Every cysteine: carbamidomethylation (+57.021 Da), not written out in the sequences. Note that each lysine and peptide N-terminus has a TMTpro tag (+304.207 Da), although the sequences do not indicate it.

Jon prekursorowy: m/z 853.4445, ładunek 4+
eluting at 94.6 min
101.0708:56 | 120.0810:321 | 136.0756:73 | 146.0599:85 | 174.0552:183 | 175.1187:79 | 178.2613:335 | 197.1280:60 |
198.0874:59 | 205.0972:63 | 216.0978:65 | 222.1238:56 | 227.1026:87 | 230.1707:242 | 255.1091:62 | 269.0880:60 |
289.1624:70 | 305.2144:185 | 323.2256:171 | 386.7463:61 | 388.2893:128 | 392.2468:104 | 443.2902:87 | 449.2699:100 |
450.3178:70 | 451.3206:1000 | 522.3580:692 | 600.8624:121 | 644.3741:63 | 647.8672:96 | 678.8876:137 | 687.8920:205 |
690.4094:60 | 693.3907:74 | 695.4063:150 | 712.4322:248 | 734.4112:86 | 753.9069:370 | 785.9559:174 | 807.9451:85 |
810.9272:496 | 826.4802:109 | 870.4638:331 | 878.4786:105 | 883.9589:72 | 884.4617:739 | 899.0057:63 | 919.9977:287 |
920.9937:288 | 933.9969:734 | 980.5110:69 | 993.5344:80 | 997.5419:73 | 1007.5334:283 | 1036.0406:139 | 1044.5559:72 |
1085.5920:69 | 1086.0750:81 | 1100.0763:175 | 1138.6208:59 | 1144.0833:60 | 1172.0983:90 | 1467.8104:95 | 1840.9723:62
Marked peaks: y1 at 451.3206, b13 2+ at 884.4617, b14 2+ at 933.9969, y2 at 522.3580, b12 2+ at 810.9272, b11 2+ at 753.9069, imm F at 120.0810, b15 2+ at 1007.5334, y3 at 712.4322, cleaved tag at 305.2144, b17 2+ at 1100.0763, y3-NH3 at 695.4063, b16 2+ at 1036.0406, y4 at 826.4802, b6 at 878.4786, b1 at 392.2468, b2 at 449.2699, b9 2+ at 647.8672, b19 2+ at 1172.0983, b4 at 693.3907, y6 at 997.5419, y6-NH3 at 980.5110, internal-QS at 216.0978, internal-FG at 205.0972, internal-QS-H2O at 198.0874, b8 at 1138.6208, imm Q at 101.0708
Top candidate: SGPFGQIFRPDNFVFGQSGAGNNW[Trp->Kynurenin]AK (strong)
Elemental formula: C143[13C]14H230N38[15N]4O43 | Calculated monoisotopic mass: 3409.7453 Da | Mass error: +1.1 ppm | Cleavages seen: 19 of 25

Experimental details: organism=Mus musculus. Conditions of this sample: material: heart. For digestion, trypsin was used. Instrument: Orbitrap Fusion Lumos, HCD.